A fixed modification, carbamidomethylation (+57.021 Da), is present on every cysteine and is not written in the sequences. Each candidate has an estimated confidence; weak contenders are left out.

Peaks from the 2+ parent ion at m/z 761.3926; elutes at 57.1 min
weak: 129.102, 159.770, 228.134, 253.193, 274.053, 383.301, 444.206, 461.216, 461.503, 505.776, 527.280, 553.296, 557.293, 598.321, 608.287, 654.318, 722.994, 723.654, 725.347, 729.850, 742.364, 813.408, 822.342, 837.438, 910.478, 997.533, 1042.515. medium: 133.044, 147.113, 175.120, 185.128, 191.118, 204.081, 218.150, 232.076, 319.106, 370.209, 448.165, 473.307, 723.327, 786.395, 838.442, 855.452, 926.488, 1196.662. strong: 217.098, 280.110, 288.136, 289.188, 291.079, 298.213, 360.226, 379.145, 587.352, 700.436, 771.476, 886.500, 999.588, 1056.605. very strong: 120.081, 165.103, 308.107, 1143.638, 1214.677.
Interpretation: FCASGLDAINLAAAK
Confidence: very strong
Competing matches: nothing close
Chemical formula: C66H108N18O21S | Monoisotopic mass: 1520.7657 Da | Error: +3.2 ppm | Cleavages seen: 13 of 14 | Protein's organism: Brucella abortus | Precursor neutral mass: 1520.771 Da | Order not shown by the fragments: F1-C2
Marked peaks:
120.08,imm(F)
129.10,y1-H2O
133.04,imm(C(cam))
147.11,y1
185.13,int. AI
204.08,int. CA-CO
218.15,y2
228.13,int. IN
232.08,int. CA
280.11,a2
289.19,y3
308.11,b2
319.11,int. CAS
360.23,y4
370.21,int. NLAA
379.15,b3
448.17,b4-H2O
473.31,y5
587.35,y6
700.44,y7
771.48,y8
822.34,b8
886.50,y9
999.59,y10
1056.61,y11
1143.64,y12
1196.66,y13-H2O
1214.68,y13

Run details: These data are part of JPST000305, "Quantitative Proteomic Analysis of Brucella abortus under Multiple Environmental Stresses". The sample was taken from Brucella abortus. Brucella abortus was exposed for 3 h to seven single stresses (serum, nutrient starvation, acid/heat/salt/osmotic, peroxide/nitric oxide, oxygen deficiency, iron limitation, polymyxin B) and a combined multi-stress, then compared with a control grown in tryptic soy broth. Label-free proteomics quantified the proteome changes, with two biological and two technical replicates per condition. The sample: strain: 104-M; material: cells. Digestion: trypsin. Mass spectrometer used: Q Exactive.